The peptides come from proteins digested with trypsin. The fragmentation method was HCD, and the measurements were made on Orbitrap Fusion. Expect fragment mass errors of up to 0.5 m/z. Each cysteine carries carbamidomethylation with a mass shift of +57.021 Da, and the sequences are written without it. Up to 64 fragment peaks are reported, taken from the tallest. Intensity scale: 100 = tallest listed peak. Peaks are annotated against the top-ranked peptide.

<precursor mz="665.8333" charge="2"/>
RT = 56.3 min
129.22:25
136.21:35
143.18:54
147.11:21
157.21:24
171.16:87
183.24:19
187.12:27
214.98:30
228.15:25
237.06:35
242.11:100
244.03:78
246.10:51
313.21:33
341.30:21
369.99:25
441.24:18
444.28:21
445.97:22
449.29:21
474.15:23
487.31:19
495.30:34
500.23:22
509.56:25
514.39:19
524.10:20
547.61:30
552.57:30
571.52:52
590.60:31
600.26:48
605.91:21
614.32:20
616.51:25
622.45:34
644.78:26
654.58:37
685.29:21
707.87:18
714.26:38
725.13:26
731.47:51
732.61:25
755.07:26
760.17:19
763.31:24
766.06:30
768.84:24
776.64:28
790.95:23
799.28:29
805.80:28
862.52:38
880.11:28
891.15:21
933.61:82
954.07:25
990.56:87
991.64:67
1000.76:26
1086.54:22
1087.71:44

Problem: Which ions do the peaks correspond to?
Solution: 246.10 is y2 +AR, 474.15 is y4 +ID, 571.52 is y5 +P, 731.47 is y6 +C, 862.52 is y7 +M, 933.61 is y8 +A, 990.56 is y9 +G, 171.16 is b2 +GL, 242.11 is b3 +A, 341.30 is b4 +V, 600.26 is b7 +GAM, 157.21 is y1-H2O, 143.18 is a2, 732.61 is y6 isotope, 991.64 is y9 isotope

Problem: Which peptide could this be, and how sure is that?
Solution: {"GLAVGAMCPIDAR": "secure"}

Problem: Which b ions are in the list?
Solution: b2, b3, b4 and b7.

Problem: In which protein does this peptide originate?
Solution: 2-hydroxyacid dehydrogenase (KEC54_25150, A0AAX3WDZ7), residues 51 to 63; the same sequence is also encoded elsewhere (other genes: 2).

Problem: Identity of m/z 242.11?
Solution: m/z 242.11 is labelled b3, which refers to the first 3 residues (GLA), charge 1+.

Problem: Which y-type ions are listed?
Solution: y2, y4, y5, y6, y7, y8 and y9.